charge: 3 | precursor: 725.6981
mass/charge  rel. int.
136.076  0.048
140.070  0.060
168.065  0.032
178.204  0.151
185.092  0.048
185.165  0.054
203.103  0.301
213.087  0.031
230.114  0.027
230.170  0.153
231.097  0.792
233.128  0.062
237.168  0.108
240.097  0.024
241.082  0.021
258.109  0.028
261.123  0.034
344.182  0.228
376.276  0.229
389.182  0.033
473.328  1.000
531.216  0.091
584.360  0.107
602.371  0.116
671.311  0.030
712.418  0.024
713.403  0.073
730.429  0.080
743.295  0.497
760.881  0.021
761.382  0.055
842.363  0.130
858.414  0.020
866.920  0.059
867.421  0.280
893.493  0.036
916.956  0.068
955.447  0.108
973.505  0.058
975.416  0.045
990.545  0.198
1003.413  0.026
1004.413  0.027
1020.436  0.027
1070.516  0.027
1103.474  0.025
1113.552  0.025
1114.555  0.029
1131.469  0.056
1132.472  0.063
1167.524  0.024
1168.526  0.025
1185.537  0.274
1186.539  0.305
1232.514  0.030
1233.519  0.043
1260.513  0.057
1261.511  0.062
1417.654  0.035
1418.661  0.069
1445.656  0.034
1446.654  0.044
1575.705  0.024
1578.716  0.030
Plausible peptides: {"TEIVPDRDGSDPYQEPK(+229.16)": "99%"}
PTMs: a TMT 6/10/11-plex tag on K17
Molecular formula: C91[13C]4H148N23[15N]O34
Theoretical neutral mass: 2174.0694 Da
Error: +1.4 ppm
Share of listed intensity explained: 66%
Cleavages seen: 11 of 16
Annotated peaks: y1 = 376.276, y2 = 473.328, y2^2 = 237.168, y3 = 602.371, y4 = 730.429, y5 = 893.493, y6 = 990.545, y11^2 = 760.881, y13^2 = 866.920, b2 = 231.097, b3 = 344.182, b10 = 1070.516, b11 = 1185.537, b13 = 1445.656, y3-H2O = 584.360, y4-H2O = 712.418, y4-NH3 = 713.403, y13-NH3^2 = 858.414, b2-H2O = 213.087, b11-H2O = 1167.524, a2 = 203.103, a13 = 1417.654, internal QE-CO = 230.114, internal PY-CO = 233.128, internal QE-H2O = 240.097, internal QE = 258.109, internal PY = 261.123, internal PYQ = 389.182, imm(Y) = 136.076, tag ion = 230.170, b11-H2O+i = 1168.526, b11+i = 1186.539, b13+i = 1446.654

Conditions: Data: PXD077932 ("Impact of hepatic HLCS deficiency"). Material from Mus musculus was analysed. Sample details: run type: fraction series; material: liver; genotype: Hlcs floxed; time: 24 h fasted; tmt mix: eGFP-injected control and iCre-injected Hlcs liver knockout; fraction: 18. Proteins were proteolysed with trypsin. Data were collected with HCD fragmentation on Orbitrap Fusion Lumos.